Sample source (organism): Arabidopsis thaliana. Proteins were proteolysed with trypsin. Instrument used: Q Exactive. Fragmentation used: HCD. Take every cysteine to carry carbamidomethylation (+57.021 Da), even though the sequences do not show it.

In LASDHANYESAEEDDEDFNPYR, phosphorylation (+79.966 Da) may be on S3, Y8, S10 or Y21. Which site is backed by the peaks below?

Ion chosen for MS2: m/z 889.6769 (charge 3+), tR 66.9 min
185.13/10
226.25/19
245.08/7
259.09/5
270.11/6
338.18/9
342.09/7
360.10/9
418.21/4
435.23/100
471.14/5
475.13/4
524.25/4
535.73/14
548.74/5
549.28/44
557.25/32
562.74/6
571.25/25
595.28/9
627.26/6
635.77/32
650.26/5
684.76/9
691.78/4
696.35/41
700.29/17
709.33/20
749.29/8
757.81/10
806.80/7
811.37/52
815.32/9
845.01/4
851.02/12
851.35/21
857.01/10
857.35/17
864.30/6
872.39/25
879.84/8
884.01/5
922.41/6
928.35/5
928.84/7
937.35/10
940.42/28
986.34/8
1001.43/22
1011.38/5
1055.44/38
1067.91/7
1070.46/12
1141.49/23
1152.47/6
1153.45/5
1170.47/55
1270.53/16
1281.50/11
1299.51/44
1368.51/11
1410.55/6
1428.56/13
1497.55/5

It is on S10, making the peptide LASDHANYES[+79.9663]AEEDDEDFNPYR. Looking at b8 at 872.39 and b9 at 1001.43, the match is with S10, not with Y8. Placement on S10 fits b7 at 709.33, b8 at 872.39 and b9 at 1001.43; placement on S3 does not. The observation of y3 at 435.23, y6 at 811.37 and y9 at 1170.47 is consistent with S10 and inconsistent with Y21.

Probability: 99%
Peak annotations:
b2: 185.13
internal-ED: 245.08
internal-EE: 259.09
y2: 338.18
internal-EDD-H2O: 342.09
internal-EDD: 360.10
y3-NH3: 418.21
y3: 435.23
internal-DDED: 475.13
b5: 524.25
b10-H3PO4 2+: 535.73
y4: 549.28
b11-H3PO4 2+: 571.25
b6: 595.28
b12-H3PO4 2+: 635.77
y10 2+: 650.26
b12 2+: 684.76
y5: 696.35
b13-H3PO4 2+: 700.29
b7: 709.33
b13 2+: 749.29
b14-H3PO4 2+: 757.81
b14 2+: 806.80
y6: 811.37
b15-H3PO4 2+: 815.32
parent-H3PO4 3+: 857.01
parent-H3PO4 3+ 13C: 857.35
b15 2+: 864.30
b8: 872.39
b16-H3PO4 2+: 879.84
y7-H2O: 922.41
b17-H3PO4 2+: 937.35
y7: 940.42
b17 2+: 986.34
b9: 1001.43
y8: 1055.44
b19-H3PO4 2+: 1067.91
b10-H3PO4: 1070.46
b11-H3PO4: 1141.49
y9-H2O: 1152.47
y9-NH3: 1153.45
y9: 1170.47
b12-H3PO4: 1270.53
y10-H2O: 1281.50
y10: 1299.51
b12: 1368.51
y11-H2O: 1410.55
y11: 1428.56
b13: 1497.55